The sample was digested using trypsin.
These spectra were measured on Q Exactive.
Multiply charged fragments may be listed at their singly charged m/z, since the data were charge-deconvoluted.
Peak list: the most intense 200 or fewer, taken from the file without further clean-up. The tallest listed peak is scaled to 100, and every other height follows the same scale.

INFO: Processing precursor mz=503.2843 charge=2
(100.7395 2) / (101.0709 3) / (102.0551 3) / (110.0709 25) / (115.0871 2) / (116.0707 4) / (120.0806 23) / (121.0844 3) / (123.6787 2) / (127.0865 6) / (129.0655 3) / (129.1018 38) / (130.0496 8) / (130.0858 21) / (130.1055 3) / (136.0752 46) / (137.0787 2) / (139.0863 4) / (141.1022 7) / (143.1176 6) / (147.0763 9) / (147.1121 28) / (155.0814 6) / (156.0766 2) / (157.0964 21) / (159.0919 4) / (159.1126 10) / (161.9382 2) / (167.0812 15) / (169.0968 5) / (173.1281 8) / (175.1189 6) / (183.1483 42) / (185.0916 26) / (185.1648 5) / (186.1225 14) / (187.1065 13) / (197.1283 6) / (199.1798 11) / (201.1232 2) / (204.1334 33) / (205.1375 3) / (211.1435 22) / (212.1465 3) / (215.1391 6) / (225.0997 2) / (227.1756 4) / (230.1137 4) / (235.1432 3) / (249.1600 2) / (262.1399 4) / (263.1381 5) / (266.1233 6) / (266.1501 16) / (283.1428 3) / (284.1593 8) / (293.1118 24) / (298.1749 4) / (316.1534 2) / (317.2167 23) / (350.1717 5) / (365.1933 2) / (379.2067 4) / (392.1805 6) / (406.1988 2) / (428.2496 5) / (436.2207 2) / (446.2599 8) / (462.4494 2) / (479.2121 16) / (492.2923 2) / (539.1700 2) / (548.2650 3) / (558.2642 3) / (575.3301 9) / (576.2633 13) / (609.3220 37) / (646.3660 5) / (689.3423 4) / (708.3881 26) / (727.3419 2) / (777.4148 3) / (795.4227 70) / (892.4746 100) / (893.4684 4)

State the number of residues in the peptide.
Residue count: 9.

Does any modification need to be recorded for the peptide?
No, none to report.

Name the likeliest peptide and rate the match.
LPSVYEIGK - very strong

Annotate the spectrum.
* 102.0551 = imm. E
* 129.1018 = y(1)-18
* 130.0858 = y(1)-17
* 130.1055 = y(1)-18 M+1
* 136.0752 = imm. Y
* 137.0787 = imm. Y M+1
* 147.1121 = y(1)
* 157.0964 = int(PS-28)
* 167.0812 = int(PS-18)
* 183.1483 = a(2)
* 185.0916 = int(PS)
* 186.1225 = y(2)-18
* 187.1065 = y(2)-17
* 204.1334 = y(2)
* 205.1375 = y(2) M+1
* 211.1435 = b(2)
* 212.1465 = b(2) M+1
* 235.1432 = int(VY-28)
* 263.1381 = int(VY)
* 266.1501 = int(PSV-18)
* 284.1593 = int(PSV)
* 293.1118 = int(YE)
* 298.1749 = b(3)
* 317.2167 = y(3)
* 350.1717 = int(SVY)
* 392.1805 = int(VYE)
* 406.1988 = int(YEI)
* 428.2496 = y(4)-18
* 446.2599 = y(4)
* 479.2121 = int(SVYE)
* 576.2633 = int(PSVYE)
* 609.3220 = y(5)
* 689.3423 = b(6)
* 708.3881 = y(6)
* 777.4148 = y(7)-18
* 795.4227 = y(7)
* 892.4746 = y(8)

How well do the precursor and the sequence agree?
We calculate m/z 503.2844, so the error is -0.2 ppm.

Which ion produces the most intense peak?
The m/z 892.4746 peak is y(8), meaning the last 8 residues (PSVYEIGK), charge 1+.

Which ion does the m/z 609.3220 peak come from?
That peak, m/z 609.3220, is y(5): the last 5 residues (YEIGK), charge 1+.